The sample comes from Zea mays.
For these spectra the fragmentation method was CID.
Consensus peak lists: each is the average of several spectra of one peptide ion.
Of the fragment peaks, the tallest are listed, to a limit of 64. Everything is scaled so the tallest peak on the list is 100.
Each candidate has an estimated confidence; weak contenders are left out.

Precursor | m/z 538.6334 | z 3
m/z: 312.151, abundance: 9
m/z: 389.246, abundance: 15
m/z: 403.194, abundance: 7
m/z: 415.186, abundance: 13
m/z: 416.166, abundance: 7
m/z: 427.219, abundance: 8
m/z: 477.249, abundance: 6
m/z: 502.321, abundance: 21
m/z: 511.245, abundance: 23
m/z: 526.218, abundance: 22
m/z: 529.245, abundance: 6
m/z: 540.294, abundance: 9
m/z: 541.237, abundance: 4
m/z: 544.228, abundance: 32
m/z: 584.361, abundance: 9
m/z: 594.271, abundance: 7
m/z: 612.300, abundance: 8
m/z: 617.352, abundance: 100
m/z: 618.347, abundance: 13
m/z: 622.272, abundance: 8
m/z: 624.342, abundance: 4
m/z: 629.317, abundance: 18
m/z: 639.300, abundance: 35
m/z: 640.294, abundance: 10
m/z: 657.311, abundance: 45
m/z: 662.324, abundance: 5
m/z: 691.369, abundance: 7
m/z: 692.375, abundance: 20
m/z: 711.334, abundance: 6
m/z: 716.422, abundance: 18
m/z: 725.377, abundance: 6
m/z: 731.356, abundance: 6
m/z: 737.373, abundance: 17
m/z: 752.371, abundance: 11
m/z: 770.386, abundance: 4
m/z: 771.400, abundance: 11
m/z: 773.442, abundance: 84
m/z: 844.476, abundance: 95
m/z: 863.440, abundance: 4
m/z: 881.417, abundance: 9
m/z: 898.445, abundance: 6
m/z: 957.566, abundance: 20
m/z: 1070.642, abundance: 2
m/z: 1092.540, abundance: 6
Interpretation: ETGQQILAGVDLTIR, confident, 99%
Modified residues: none
Calculated mass: 1612.8784 Da
Backbone bonds with an ion: 9 of 14
Residues whose order the peaks leave open: E1-Q4, T13-R15
Identified fragments: 389.246 y3 | 415.186 internal TGQQ | 416.166 b4 | 427.219 internal GQQI | 502.321 y4 | 526.218 b5-H2O | 544.228 b5 | 617.352 y5 | 618.347 y5 iso1 | 629.317 a6 | 639.300 b6-H2O | 640.294 b6-NH3 | 657.311 b6 | 716.422 y6 | 752.371 b7-H2O | 770.386 b7 | 773.442 y7 | 844.476 y8 | 881.417 b9-NH3 | 898.445 b9 | 957.566 y9 | 1070.642 y10